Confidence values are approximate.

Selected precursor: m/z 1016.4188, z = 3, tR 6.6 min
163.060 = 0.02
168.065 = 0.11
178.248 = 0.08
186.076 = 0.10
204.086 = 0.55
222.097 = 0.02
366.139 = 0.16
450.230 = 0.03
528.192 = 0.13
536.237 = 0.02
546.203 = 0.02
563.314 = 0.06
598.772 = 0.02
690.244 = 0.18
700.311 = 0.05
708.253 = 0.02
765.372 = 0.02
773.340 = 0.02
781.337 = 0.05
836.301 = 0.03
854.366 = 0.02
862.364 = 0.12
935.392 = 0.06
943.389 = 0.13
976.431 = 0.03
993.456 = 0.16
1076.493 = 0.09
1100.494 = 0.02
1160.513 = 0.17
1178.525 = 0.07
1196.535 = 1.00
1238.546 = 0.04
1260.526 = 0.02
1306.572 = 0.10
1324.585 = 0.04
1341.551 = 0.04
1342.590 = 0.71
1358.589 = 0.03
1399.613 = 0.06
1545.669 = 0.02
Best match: N(+2053.77)NSDISSTR
Chance of being right: 90%
Other contenders: none
Modifications: an N-glycan of composition HexNAc7Hex3Fuc1 on N1; Chemical formula: C117H195N21O72; Theoretical neutral mass: 3046.2243 Da; Precursor error: +3.4 ppm; Matched intensity: 76%; Backbone bonds with an ion: 3 of 8; Species: Homo sapiens; Observed mass: 3046.235 Da; Order taken from the database: S3-D4, S6-R9
Annotated peaks: {"168.065": "HexNAc-2H2O oxonium", "186.076": "HexNAc-H2O oxonium", "204.086": "HexNAc oxonium", "366.139": "HexHexNAc oxonium", "450.230": "y4", "528.192": "Hex2HexNAc oxonium", "563.314": "y5", "598.772": "Y1^2", "700.311": "Y2^2", "765.372": "y7", "773.340": "Y2+Fuc^2", "781.337": "Y3^2", "862.364": "Y4^2", "943.389": "Y5^2", "993.456": "Y0", "1196.535": "Y1", "1342.590": "Y1+Fuc", "1399.613": "Y2", "1545.669": "Y2+Fuc"}

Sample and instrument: In terms of species, the sample is from Homo sapiens. Recorded for this sample: material: blood plasma IgG; clinical group: healthy control. Digestion of the proteins employed trypsin. These are HCD spectra acquired on Orbitrap Fusion Lumos.